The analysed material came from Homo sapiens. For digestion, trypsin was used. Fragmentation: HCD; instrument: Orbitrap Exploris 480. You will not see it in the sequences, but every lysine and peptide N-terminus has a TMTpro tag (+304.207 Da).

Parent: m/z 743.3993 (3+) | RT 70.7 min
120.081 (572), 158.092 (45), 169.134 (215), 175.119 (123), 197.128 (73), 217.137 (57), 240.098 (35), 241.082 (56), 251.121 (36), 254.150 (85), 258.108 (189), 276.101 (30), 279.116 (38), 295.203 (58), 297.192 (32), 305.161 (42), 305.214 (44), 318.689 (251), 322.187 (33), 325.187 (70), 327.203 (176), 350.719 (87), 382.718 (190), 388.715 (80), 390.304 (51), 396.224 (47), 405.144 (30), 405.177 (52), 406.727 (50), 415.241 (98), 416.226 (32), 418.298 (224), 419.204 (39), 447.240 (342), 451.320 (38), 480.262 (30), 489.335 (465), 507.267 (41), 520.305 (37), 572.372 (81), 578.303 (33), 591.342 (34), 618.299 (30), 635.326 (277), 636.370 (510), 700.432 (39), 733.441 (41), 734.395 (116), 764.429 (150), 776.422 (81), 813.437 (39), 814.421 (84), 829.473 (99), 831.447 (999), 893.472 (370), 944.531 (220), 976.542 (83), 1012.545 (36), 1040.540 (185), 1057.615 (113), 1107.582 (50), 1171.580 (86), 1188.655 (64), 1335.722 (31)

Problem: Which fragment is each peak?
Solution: {"175.119": "y1", "322.187": "y2", "507.267": "y4", "578.303": "y5", "635.326": "y6", "734.395": "y7", "831.447": "y8", "416.226": "y8++", "944.531": "y9", "1057.615": "y10", "1188.655": "y11", "1335.722": "y12", "418.298": "b1", "489.335": "b2", "636.370": "b3", "764.429": "b4", "893.472": "b5", "1040.540": "b6", "1171.580": "b7", "158.092": "y1-NH3", "305.161": "y2-NH3", "419.204": "y3-NH3", "618.299": "y6-NH3", "814.421": "y8-NH3", "572.372": "b3-CH4SO", "700.432": "b4-CH4SO", "829.473": "b5-CH4SO", "976.542": "b6-CH4SO", "1107.582": "b7-CH4SO", "390.304": "a1", "1012.545": "a6", "169.134": "int. PV-CO", "197.128": "int. PV", "240.098": "int. QE-H2O", "251.121": "int. FM-CO", "254.150": "int. PVG", "258.108": "int. QE", "276.101": "int. M[Oxidation]Q", "279.116": "int. FM", "325.187": "int. PVGA", "396.224": "int. PVGAA", "405.144": "int. M[Oxidation]QE", "405.177": "int. QEF", "120.081": "imm. F", "305.214": "whole tag"}

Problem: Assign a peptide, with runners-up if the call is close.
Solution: LAM[Oxidation]QEFMILPVGAANFR
Match probability: 0.99

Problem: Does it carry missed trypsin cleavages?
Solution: No missed sites.